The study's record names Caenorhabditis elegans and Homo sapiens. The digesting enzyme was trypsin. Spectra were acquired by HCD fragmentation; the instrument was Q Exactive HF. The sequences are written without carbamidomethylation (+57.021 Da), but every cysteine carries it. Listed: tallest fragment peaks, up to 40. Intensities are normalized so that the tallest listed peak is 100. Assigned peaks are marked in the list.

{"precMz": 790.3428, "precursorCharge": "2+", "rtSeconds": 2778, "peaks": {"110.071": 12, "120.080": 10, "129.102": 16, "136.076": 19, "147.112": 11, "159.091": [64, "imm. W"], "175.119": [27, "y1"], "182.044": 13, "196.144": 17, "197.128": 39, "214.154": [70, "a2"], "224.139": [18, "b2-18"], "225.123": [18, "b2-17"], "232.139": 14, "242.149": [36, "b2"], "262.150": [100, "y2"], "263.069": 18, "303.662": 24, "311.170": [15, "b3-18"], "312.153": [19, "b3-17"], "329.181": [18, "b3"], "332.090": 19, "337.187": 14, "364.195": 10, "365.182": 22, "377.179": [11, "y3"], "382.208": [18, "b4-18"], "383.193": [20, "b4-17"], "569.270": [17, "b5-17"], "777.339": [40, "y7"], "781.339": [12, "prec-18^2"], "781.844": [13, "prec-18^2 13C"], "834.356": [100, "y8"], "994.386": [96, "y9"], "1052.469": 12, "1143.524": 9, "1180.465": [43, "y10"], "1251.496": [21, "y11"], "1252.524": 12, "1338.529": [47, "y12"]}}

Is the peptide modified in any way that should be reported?
None to report.

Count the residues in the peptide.
The peptide is 14 residues long.

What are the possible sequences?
{"QLSAWCGPSSEDSR": 0.99}

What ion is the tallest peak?
What appears at m/z 262.150 is y2, namely the last 2 residues (SR), charge 1+.

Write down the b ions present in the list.
b2 and b3.